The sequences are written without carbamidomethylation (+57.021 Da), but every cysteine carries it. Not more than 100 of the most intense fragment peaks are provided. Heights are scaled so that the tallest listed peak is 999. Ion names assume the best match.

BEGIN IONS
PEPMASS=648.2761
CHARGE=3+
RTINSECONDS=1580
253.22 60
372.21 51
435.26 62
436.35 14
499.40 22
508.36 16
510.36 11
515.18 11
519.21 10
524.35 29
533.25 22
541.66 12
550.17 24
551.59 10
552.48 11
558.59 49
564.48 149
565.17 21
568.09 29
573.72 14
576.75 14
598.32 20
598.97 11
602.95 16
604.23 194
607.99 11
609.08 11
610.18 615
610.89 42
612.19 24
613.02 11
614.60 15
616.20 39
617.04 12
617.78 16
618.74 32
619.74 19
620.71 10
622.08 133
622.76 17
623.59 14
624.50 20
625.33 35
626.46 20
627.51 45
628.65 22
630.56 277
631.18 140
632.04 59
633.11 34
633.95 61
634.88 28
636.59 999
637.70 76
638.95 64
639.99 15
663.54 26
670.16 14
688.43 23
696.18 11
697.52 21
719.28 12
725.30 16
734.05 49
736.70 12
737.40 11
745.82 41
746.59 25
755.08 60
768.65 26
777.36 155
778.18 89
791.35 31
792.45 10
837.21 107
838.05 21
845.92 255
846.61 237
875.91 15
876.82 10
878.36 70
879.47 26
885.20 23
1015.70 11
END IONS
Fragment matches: y3 (435.26) | y4 (550.17) | y5 (663.54) | y6 (791.35) | y7 (878.36) | y12++ (734.05) | y13++ (777.36) | y14++ (845.92) | y14+++ (564.48) | y15+++ (610.18) | b2 (253.22) | b12++ (697.52) | b13++ (755.08) | y15-H2O+++ (604.23) | b3-H2O (372.21) | y14-H2O++ or y14-NH3++ (837.21) | y3 M+1 (436.35) | y6 M+1 (792.45) | y7 M+1 (879.47)
Leading candidate: DHHSNYSSHSQIDMER
P(correct): 99%
Modified residues: none
Chemical formula: C78H115N27O30S
Theoretical neutral mass: 1941.8024 Da
Error: +2.1 ppm
Share of listed intensity explained: 38%
Cleavages seen: 9 of 15
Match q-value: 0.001
Protein: Vacuolar membrane protease (PFF1, P38244)
Protein's organism: Saccharomyces cerevisiae
Measured neutral mass: 1941.806 Da

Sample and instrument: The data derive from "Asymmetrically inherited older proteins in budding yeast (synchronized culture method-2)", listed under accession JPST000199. Material from Saccharomyces cerevisiae was analysed. Sample details: run type: fraction series; material: daughter cells; time: one synchronized cell cycle from virgin G1 cells; fraction: 11. The peptides result from digestion with trypsin. The instrument in this experiment was LTQ Orbitrap. MS2 resolution: low (0.5 m/z tolerance).